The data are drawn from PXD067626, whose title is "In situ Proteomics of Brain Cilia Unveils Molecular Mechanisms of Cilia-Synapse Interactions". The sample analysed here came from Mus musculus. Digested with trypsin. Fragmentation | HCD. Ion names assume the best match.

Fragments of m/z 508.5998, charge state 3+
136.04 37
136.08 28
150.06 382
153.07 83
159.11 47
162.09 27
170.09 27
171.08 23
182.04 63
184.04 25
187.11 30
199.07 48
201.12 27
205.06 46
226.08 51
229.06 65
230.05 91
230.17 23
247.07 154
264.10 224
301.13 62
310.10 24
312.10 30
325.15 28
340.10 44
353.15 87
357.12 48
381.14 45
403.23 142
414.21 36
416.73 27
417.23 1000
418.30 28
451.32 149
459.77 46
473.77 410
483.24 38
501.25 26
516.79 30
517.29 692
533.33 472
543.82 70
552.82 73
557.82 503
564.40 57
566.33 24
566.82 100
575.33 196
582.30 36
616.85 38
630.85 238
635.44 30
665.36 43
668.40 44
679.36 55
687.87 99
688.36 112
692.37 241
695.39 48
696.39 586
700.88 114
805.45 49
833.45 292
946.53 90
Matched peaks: 150.06 is y1, 264.10 is y2, 418.30 is b1, 533.33 is b2, 696.39 is b3, 833.45 is b4, 417.23 is b4^2, 946.53 is b5, 473.77 is b5^2, 517.29 is b6^2, 566.82 is b7^2, 630.85 is b8^2, 687.87 is b9^2, 247.07 is y2-NH3, 557.82 is b7-H2O^2, 679.36 is b9-NH3^2, 668.40 is a3, 805.45 is a4, 159.11 is int SV-CO, 187.11 is int SV, 201.12 is int IS, 301.13 is int YH, 414.21 is int YHI, 501.25 is int YHIS, 136.08 is immonium Y
Likeliest peptide: (tmtpro)-LDYHISVQNM (confidence 99%)
Modified residues: a TMTpro tag on the N-terminus; Calculated mass: 1522.7775 Da; Explained intensity: 70%; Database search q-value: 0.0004; Protein's organism: Mus musculus; Measured neutral mass: 1522.778 Da; Specificity: one end was not made by the enzyme; Stretches of unproven order: none